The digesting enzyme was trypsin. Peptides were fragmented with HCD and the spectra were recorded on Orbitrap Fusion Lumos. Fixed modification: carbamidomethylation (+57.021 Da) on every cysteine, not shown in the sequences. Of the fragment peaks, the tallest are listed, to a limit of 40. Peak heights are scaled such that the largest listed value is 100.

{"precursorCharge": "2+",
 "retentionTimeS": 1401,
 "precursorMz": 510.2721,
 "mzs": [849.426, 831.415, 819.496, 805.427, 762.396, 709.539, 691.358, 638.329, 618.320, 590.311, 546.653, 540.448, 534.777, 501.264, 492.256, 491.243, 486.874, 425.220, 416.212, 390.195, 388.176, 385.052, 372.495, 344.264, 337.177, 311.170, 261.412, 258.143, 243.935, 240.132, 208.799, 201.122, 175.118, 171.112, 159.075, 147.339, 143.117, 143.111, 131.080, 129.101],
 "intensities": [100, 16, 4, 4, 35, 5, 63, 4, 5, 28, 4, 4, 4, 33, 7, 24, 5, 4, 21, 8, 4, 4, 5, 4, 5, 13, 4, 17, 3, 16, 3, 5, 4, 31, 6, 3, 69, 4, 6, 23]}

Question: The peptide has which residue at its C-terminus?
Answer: The residue is lysine (K).

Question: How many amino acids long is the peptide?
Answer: Residues: 11.

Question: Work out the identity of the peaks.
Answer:
  129.101 y1-H2O
  131.080 internal-SA-CO
  143.117 a2
  159.075 internal-SA
  171.112 b2
  201.122 internal-LS
  240.132 b3-H2O
  258.143 b3
  311.170 b4-H2O
  337.177 y7-H2O++
  390.195 y4
  416.212 y9-H2O++
  425.220 y9++
  491.243 y5
  501.264 precursor-H2O++
  590.311 y6
  691.358 y7
  762.396 y8
  831.415 y9-H2O
  849.426 y9

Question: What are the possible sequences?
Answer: GLSATVTGGQ(deam)K - fairly high, 95%

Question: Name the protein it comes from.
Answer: Myelin proteolipid protein (PLP1, P60201), residues 112 to 122.

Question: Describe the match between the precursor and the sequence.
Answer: Taking 510.2720 as the calculated m/z, the error equals +0.2 ppm.

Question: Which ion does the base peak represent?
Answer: What appears at m/z 849.426 is y9, namely the last 9 residues (SATVTGGQK), charge 1+.